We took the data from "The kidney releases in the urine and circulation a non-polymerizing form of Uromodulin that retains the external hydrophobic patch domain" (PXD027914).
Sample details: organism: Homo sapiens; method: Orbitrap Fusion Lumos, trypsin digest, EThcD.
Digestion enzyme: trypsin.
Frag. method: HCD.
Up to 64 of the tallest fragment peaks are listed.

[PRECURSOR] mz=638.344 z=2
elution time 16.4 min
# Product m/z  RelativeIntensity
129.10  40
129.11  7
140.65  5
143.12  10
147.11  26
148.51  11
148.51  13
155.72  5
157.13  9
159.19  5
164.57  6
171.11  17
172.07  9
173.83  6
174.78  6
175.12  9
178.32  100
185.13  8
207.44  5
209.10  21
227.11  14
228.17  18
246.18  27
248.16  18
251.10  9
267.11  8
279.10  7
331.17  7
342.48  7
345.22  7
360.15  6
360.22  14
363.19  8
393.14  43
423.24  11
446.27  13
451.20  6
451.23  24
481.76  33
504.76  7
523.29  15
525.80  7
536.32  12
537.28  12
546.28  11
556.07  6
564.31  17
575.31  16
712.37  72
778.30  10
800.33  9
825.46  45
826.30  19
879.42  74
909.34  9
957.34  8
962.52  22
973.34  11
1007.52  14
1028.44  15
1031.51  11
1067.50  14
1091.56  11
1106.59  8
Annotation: a2 157.13; y1 175.12; b2 185.13; y3 345.22; a4 423.24; y4 446.27; b4 451.23; y8++ 481.76; a5 536.32; y9-H2O++ 537.28; y9++ 546.28; b5 564.31; y5 575.31; y6 712.37; y7 825.46; y8 962.52; y9 1091.56
Top hit: ALEHIHETGLR 99%
Theoretical neutral mass: 1274.6731 Da; Backbone bonds with an ion: 8 of 10; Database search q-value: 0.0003
Likely also present: HADQFNSIDTK (2+), giving y1 147.11; b2 209.10; y2 248.16; y3 363.19; b7 800.33; b9 1028.44; y9 1067.50